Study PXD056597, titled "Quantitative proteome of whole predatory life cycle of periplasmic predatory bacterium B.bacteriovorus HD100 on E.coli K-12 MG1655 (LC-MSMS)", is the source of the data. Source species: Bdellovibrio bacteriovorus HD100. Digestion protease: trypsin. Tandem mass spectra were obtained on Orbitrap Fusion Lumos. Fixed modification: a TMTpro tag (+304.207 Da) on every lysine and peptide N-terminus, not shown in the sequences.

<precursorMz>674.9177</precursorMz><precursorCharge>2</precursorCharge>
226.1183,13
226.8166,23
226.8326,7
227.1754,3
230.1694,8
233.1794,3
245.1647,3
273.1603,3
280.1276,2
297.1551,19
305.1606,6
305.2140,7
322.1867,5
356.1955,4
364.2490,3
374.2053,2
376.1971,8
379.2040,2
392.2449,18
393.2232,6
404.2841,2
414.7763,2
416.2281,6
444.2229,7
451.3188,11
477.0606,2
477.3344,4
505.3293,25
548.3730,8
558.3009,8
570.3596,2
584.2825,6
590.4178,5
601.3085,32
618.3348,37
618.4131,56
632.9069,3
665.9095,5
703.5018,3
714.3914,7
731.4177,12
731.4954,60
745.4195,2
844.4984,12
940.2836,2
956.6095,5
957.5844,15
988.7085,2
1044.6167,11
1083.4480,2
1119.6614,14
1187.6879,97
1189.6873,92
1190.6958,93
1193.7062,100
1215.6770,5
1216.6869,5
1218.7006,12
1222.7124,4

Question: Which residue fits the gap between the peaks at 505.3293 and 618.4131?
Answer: Observed difference: 113.0838. Matching residue: leucine or isoleucine (L/I). Residue mass: 113.0841.

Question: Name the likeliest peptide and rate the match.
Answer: SIIIPQAFR [99%]

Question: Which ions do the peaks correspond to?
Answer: 297.1551: internal PQA, 305.1606: y2-NH3, 305.2140: cleaved tag, 322.1867: y2, 364.2490: a1, 376.1971: y3-NH3, 392.2449: b1, 393.2232: y3, 444.2229: internal PQAF, 477.3344: a2, 505.3293: b2, 590.4178: a3, 601.3085: y5-NH3, 618.3348: y5, 618.4131: b3, 665.9095: p-H2O(2+), 703.5018: a4, 714.3914: y6-NH3, 731.4177: y6, 731.4954: b4, 844.4984: y7, 956.6095: b6, 957.5844: y8